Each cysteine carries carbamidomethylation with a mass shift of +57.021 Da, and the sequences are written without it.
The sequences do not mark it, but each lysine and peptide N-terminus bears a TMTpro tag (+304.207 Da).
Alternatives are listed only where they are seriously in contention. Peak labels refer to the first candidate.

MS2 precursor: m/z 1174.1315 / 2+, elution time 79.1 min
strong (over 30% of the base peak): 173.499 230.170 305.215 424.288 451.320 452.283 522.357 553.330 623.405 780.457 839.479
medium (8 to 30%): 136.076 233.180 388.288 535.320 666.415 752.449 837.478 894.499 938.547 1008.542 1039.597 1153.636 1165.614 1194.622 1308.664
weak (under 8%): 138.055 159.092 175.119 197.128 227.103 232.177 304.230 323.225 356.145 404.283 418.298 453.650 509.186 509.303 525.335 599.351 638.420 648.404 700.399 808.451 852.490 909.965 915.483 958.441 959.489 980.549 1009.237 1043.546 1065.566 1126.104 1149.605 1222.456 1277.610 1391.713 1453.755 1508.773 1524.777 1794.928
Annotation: y1 +K 451.320 | y2 +A 522.357 | y3 +T 623.405 | y4 +E 752.449 | y5 +S 839.479 | y6 +V 938.547 | y7 +T 1039.597 | y8 +N 1153.636 | y10 +NW 1453.755 | y14 1794.928 | b1 +F 452.283 | b2 +T 553.330 | b3 +L 666.415 | b4 +N 780.457 | b5 +G 837.478 | b6 +G 894.499 | b7 +N 1008.542 | b8 +W 1194.622 | b9 +N 1308.664 | b11 +TV 1508.773 | b2-H2O 535.320 | b3-H2O 648.404 | b10-H2O 1391.713 | a1 424.288 | a2 525.335 | a3 638.420 | a7 980.549 | precursor-NH3^2+ 1165.614 | imm(W) 159.092 | whole tag 305.215
Best hit: FTLNGGNWNTVSETAK
Match confidence: high, 99%
Mods: only the fixed ones | Intensity explained: 73% | Source protein: Ribosomal protein S6 kinase (Rps6ka1, A0A8I6AP54) | Location: 640-655 | Organism: Rattus norvegicus | Observed mass: 2346.248 Da | Order not shown by the fragments: none

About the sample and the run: Organism of origin: Rattus norvegicus. Experimental condition: material: whole brain. Peptides were generated by digestion with trypsin. The instrument in this experiment was Orbitrap Fusion; ions were fragmented by HCD.